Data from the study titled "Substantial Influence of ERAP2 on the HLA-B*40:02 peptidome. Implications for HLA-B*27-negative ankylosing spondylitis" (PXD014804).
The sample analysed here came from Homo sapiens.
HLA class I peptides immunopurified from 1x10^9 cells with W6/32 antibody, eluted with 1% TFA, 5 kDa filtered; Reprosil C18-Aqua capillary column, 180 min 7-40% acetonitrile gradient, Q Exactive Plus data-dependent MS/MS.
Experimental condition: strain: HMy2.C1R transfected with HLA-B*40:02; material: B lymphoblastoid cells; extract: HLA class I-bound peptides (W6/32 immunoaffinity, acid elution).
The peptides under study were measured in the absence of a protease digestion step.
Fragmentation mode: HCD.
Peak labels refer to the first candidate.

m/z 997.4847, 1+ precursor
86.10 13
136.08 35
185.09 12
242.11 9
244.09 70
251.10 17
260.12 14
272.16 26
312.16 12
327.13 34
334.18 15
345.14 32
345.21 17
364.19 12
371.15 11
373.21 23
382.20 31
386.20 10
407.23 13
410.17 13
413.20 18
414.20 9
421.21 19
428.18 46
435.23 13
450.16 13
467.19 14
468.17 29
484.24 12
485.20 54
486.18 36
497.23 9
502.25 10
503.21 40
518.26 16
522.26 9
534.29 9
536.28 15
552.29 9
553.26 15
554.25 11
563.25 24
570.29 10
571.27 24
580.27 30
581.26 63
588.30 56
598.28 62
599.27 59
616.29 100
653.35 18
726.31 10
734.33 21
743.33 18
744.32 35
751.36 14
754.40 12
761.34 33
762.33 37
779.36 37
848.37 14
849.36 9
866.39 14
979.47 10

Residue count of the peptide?
A total of 9 residues.

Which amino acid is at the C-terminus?
L/I, that is, leucine or isoleucine.

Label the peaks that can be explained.
y3 (382.20) | y6 (653.35) | y7 (754.40) | b2 (244.09) | b3 (345.14) | b5 (503.21) | b6 (616.29) | b7 (779.36) | b8 (866.39) | y3-H2O (364.19) | y5-H2O (534.29) | b4-H2O (428.18) | b5-H2O (485.20) | b5-NH3 (486.18) | b6-H2O (598.28) | b6-NH3 (599.27) | b7-H2O (761.34) | b7-NH3 (762.33) | b8-H2O (848.37) | b8-NH3 (849.36) | a6 (588.30) | a7 (751.36) | prec-H2O (979.47) | internal TTG-H2O (242.11) | internal YS (251.10) | internal TTG (260.12) | internal TGL (272.16) | internal GLY (334.18) | internal TTGL (373.21) | internal GLYS (421.21) | internal TGLY (435.23) | imm L/I (86.10) | imm Y (136.08)

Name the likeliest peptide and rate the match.
NETTGLYSL
How sure: confident
Next best: nothing close

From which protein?
Dual adapter for phosphotyrosine and 3-phosphotyrosine and 3-phosphoinositide (DAPP1, Q9UN19), residues 64 to 72.

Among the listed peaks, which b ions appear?
b2, b3, b5, b6, b7 and b8.

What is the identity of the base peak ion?
Identity of m/z 616.29: b6 - the first 6 residues (NETTGL), charge 1+.

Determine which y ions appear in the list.
y3, y6 and y7.